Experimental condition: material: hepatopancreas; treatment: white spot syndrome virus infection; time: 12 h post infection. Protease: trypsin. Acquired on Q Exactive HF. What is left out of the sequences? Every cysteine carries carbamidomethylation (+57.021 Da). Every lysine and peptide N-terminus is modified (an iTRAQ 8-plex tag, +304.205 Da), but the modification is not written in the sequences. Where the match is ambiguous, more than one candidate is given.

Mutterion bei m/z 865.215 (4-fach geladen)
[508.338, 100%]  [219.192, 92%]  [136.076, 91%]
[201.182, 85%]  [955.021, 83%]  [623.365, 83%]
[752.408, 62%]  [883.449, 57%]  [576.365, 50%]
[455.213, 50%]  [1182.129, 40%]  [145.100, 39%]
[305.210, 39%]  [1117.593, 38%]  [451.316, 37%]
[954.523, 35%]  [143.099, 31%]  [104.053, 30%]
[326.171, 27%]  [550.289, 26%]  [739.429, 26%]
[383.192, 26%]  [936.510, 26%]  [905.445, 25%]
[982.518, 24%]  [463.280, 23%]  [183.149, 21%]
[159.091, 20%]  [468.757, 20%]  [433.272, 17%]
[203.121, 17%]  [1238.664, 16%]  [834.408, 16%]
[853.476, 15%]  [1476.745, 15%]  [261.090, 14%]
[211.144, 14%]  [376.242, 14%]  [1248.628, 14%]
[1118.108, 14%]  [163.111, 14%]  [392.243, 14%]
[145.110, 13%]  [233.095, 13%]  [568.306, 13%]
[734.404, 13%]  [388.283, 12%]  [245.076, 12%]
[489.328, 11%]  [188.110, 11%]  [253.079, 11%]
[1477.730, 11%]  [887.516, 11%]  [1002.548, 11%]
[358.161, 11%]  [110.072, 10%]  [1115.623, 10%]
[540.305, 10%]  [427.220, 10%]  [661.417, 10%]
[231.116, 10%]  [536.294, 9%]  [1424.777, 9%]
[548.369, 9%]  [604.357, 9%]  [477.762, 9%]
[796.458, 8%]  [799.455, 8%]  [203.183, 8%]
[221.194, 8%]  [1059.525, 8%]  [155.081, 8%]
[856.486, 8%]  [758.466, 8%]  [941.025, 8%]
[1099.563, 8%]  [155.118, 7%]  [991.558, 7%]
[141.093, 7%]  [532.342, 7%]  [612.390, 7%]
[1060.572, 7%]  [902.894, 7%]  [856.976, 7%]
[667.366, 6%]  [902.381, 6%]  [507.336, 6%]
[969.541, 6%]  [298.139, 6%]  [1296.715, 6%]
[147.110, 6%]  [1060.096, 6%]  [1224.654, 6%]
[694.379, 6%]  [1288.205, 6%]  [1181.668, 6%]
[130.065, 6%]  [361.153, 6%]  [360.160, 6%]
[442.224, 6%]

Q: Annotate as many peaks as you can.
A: {"y1+": 451.32, "y2+": 508.34, "y3+": 623.37, "y4+": 752.41, "y5+": 883.45, "y5++": 442.22, "y6+": 982.52, "y8+": 1224.65, "y12++": 991.56, "b1+": 392.24, "b2+": 463.28, "b3+": 576.37, "b4+": 739.43, "b5+": 796.46, "b6+": 853.48, "b7+": 954.52, "b8+": 1117.59, "b9+": 1248.63, "b11+": 1476.75, "b12++": 955.02, "b14++": 1060.10, "b16++": 1182.13, "b17++": 1238.66, "b18++": 1288.21, "y4-H2O+": 734.40, "b7-H2O+": 936.51, "b8-H2O+": 1099.56, "a3+": 548.37, "int(PI-CO)": 183.15, "int(VM-CO)": 203.12, "int(PI)": 211.14, "int(VM)": 231.12, "int(ME-CO)": 233.10, "int(DE)": 245.08, "int(ME)": 261.09, "int(PID)": 326.17, "int(IDE)": 358.16, "int(MLD)": 360.16, "int(PIDE)": 455.21, "int(LDK)": 661.42, "int(PIDEIV)": 667.37, "int(LDKP)": 758.47, "immonium M": 104.05, "immonium Y": 136.08, "tag ion": 305.21}

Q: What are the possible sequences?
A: SAIYGGTYMLDKPIDEIVMEDGK - very high

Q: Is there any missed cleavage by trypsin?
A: No.

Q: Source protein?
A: Rab GDP dissociation inhibitor (C7M84_002614, A0A3R7N6N6), residues 223 to 245.